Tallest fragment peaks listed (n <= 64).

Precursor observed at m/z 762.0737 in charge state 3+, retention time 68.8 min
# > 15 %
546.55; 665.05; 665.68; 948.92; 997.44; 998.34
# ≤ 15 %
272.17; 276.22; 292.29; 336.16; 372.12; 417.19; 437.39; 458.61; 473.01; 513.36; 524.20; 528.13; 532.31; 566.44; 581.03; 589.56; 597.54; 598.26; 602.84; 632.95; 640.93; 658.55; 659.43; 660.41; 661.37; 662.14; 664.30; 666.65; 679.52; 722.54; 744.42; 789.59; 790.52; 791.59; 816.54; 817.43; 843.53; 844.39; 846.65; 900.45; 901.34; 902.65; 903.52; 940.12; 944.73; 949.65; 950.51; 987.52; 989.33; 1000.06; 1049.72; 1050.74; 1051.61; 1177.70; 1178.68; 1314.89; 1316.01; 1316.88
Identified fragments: 513.36 y4; 660.41 y5 +F; 789.59 y6 +E; 902.65 y7 +L; 1049.72 y8 +F; 1177.70 y9 +Q; 589.56 y9(2+); 1314.89 y10 +H; 843.53 y13(2+) +EEL; 948.92 y15(2+) +PI; 632.95 y15(3+); 997.44 y16(2+) +P; 665.05 y16(3+); 292.29 b2 +YK; 659.43 y16-H2O(3+) or y16-NH3(3+); 661.37 y5 13C; 790.52 y6 13C; 903.52 y7 13C; 1050.74 y8 13C; 1178.68 y9 13C; 1316.01 y10 13C
Possible sequences:
1. YKPPIEELHQFLEFQLPR, 99%
Modifications: none; Monoisotopic mass: 2283.2052 Da; Error: -2.6 ppm; Precursor neutral mass: 2283.199 Da; Order not shown by the fragments: Y1-K2, P4-I5, E6-L8, Q15-R18

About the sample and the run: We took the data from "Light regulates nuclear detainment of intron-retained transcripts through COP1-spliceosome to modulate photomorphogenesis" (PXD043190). The sample is from Arabidopsis thaliana. Digestion protease: trypsin. Mass spectrometer Orbitrap Fusion, fragmentation HCD. Fragments were measured at unit resolution, so match them within 0.5 m/z.